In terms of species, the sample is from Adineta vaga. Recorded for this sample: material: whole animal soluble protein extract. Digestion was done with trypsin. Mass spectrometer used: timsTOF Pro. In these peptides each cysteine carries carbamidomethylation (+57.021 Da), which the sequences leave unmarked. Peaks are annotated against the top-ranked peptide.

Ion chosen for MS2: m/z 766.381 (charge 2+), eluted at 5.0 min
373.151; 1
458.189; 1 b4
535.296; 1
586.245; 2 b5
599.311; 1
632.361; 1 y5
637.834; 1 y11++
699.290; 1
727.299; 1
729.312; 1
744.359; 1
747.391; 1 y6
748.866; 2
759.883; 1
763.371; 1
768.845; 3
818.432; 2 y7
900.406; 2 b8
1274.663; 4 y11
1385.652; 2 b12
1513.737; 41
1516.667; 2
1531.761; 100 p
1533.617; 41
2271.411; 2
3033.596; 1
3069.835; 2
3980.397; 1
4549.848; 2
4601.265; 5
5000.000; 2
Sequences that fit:
- QEAEQKADELKDK	90%
Modifications: none
Theoretical neutral mass: 1530.7526 Da
Matched intensity: 51%
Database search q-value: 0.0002
Protein: Uncharacterized protein (XAT740_LOCUS37322, A0A815Q5U5)
Observed mass: 1530.747 Da